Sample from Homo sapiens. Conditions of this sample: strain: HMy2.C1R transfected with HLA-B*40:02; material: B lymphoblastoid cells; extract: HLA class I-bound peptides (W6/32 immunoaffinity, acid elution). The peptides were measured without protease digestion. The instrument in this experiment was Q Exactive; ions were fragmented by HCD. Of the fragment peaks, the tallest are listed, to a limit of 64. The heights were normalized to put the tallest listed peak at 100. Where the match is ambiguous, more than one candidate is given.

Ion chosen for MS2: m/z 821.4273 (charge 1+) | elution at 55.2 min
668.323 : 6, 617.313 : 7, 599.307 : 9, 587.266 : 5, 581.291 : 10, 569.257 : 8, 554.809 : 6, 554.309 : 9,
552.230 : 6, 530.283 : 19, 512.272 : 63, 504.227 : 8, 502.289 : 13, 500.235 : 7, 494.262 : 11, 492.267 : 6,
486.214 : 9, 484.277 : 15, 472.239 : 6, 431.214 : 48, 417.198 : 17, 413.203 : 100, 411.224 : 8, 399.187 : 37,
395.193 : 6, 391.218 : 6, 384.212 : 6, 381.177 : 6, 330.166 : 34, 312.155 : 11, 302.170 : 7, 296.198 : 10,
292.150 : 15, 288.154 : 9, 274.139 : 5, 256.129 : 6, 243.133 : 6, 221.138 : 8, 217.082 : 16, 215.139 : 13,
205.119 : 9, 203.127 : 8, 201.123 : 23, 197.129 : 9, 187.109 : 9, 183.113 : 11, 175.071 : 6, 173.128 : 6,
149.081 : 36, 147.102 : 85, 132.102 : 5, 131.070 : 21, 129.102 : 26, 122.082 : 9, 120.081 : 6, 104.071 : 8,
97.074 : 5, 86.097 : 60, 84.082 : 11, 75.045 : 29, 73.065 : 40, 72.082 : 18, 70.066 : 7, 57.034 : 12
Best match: TDITVSSV
Certainty: possible
Also possible: LESTVSSV (possible)
More than one peptide fits the precursor and some of the fragments.
Ions assigned for the leading candidate: y2 (205.119), y3 (292.150), y4 (391.218), y5 (492.267), b2 (217.082), b3 (330.166), b4 (431.214), b5 (530.283), b6 (617.313), y2-H2O (187.109), y3-H2O (274.139), b4-H2O (413.203), b5-H2O (512.272), b6-H2O (599.307), a3 (302.170), a5 (502.289), internal-TVS (288.154), immonium V (72.082), immonium L/I (86.097)